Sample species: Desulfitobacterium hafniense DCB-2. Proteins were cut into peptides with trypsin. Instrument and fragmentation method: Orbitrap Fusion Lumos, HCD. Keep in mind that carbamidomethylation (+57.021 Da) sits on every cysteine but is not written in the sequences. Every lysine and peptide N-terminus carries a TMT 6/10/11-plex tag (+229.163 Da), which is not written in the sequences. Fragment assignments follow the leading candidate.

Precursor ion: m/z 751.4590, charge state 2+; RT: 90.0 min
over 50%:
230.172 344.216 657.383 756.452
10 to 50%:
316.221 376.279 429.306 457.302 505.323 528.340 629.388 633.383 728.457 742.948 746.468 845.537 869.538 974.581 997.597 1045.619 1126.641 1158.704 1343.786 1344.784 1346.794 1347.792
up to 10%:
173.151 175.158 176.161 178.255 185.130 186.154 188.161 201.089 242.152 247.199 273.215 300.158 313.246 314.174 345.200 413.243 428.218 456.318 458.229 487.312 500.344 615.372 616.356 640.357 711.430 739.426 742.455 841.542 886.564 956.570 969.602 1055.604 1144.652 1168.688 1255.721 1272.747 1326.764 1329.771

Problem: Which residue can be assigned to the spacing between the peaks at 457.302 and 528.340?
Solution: The gap amounts to 71.038; the matching residue is alanine (A) at residue mass 71.037.

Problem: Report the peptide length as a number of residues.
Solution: The peptide is 9 residues long.

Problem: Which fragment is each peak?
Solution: 657.383 b4+, 230.172 whole tag, 756.452 b5+, 344.216 b1+, 457.302 b2+, 528.340 b3+, 633.383 y3+, 746.468 y4+, 376.279 y1+, 869.538 b6+, 505.323 y2+, 429.306 a2+, 1045.619 y7+, 845.537 y5+, 974.581 y6+, 997.597 b7+, 316.221 a1+, 629.388 a4+, 728.457 y4-H2O+, 742.948 precursor-NH3++, 1158.704 y8+, 1126.641 b8+, 616.356 y3-NH3+, 500.344 a3+, 742.455 precursor-H2O++, 640.357 b4-NH3+, 314.174 internal LAE, 841.542 a6+, 615.372 y3-H2O+, 300.158 internal AEV, 956.570 y6-H2O+, 739.426 b5-NH3+, 413.243 internal LAEV, 201.089 internal AE, 969.602 a7+, 487.312 y2-H2O+, 242.152 internal IQ, 185.130 internal LA

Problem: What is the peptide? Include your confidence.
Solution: NLAEVIQEK - 99%

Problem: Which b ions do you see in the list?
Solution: b1, b2, b3, b4, b5, b6, b7 and b8.

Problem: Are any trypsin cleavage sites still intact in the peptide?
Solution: There are none.

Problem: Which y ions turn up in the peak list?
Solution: y1, y2, y3, y4, y5, y6, y7 and y8.